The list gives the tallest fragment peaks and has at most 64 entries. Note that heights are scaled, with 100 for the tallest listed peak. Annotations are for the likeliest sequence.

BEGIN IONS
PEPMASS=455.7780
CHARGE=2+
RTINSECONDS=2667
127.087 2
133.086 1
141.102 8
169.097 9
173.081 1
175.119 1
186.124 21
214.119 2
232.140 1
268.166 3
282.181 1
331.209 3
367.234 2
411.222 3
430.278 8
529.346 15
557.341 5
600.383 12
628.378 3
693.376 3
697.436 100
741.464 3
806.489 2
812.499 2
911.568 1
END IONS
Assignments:
175.119 y1
232.140 y2
331.209 y3
430.278 y4
529.346 y5
600.383 y6
697.436 y7
214.119 b2
186.124 a2
141.102 int(PA-CO)
169.097 int(PA)
268.166 int(VPA)
367.234 int(VPAV)
Putative peptide: NVPAVVVGR [confident, 99%]
Molecular formula: C40H71N13O11
Matched intensity: 87%
Bonds covered: 7 of 8
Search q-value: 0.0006
From protein: Mannose-P-dolichol utilization defect 1 protein (MPDU1, O75352)
Observed mass: 909.541 Da

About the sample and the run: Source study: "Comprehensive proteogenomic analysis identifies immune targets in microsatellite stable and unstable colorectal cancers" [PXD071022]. Organism: Homo sapiens. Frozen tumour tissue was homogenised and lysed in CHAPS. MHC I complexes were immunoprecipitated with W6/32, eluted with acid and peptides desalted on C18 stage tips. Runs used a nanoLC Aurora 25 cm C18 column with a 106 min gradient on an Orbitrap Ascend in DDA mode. Conditions of this sample: material: primary tumor tissue (colon); clinical group: colorectal adenocarcinoma; extract: HLA class I peptides (W6/32 immunoprecipitation). The experiment did not involve protease digestion of the sample. The peptides were measured on Orbitrap Ascend.